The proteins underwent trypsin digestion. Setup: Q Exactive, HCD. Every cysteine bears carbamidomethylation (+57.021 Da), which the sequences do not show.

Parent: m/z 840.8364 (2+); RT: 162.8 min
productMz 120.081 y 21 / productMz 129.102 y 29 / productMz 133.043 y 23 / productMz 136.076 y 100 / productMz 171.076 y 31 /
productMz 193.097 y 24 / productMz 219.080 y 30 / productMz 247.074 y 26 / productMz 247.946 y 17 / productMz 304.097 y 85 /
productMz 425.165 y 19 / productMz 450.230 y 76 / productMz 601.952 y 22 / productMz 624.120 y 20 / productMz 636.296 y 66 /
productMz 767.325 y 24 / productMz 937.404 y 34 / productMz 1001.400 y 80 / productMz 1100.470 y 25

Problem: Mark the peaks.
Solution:
- imm Y, 136.076
- a2, 219.080
- b2, 247.074
- b3, 304.097
- y4, 450.230
- y6, 636.296
- y9-CH4SO, 937.404
- y9, 1001.400
- y10, 1100.470

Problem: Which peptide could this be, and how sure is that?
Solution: {"DMGYNVSM[Oxidation]MADSTSR": "90%", "DMGYNVSMM[Oxidation]ADSTSR": "10%"}
The doubt is over which residue is modified.

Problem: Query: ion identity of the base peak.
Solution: The peak at m/z 136.076 is assigned to imm Y, which represents the immonium ion of tyrosine.

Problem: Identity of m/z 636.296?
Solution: For m/z 636.296, the assignment is y6: the last 6 residues (ADSTSR), charge 1+.

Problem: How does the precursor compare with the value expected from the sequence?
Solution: The error is -0.4 ppm relative to the theoretical m/z of 840.8367.